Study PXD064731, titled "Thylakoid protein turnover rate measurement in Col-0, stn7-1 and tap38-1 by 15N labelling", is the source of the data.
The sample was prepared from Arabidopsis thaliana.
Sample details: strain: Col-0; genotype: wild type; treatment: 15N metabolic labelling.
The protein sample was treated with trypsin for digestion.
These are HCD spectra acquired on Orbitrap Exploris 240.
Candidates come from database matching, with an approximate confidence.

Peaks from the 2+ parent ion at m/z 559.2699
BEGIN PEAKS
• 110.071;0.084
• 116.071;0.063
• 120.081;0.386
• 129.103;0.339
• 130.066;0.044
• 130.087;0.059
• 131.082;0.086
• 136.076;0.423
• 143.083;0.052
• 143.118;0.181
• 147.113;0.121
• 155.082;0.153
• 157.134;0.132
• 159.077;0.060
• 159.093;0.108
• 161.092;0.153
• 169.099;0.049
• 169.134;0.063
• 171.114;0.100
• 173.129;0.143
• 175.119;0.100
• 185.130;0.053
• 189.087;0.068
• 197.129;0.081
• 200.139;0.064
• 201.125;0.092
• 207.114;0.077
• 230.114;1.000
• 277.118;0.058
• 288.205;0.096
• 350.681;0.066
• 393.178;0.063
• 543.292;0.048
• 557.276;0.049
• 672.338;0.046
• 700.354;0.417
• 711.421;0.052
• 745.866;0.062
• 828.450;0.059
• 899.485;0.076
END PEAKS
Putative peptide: GLAGSGNPAYPGG [0.60]; else none of these [0.40]
Neutral mass: 1116.525 Da
Explained peaks: Y immonium (136.076); a2 (143.118); b2 (171.114); y3 (230.114); y4 (393.178); b7 (557.276)